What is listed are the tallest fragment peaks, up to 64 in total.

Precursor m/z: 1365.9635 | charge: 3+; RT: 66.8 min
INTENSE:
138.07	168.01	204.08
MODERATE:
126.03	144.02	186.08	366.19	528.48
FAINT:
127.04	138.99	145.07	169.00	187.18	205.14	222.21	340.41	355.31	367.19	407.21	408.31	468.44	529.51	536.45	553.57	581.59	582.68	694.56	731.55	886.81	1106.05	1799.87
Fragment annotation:
204.08 y2+ +GK
138.07 y3++ +A
366.19 y7++
1799.87 y16+
186.08 y2-H2O+
Candidate sequences:
1. YGQGGN(deam)C(cam)SEGRM(ox)VFSYHN(deam)SFLIADRNEAWILETAGK: less likely
2. YGQ(deam)GGNC(cam)SEGRM(ox)VFSYHN(deam)SFLIADRNEAWILETAGK: less likely
3. YGQ(deam)GGN(deam)C(cam)SEGRM(ox)VFSYHNSFLIADRNEAWILETAGK: less likely

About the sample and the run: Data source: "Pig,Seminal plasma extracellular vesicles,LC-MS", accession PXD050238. Derived from Sus scrofa domesticus. Recorded for this sample: strain: Yorkshire; material: seminal plasma extracellular vesicles; extract: ultracentrifugation-isolated vesicles, urea lysis, FASP trypsin digest. The proteins were cleaved with trypsin. Setup: Orbitrap Fusion, HCD. The fragment scans are low resolution (about ±0.5 m/z).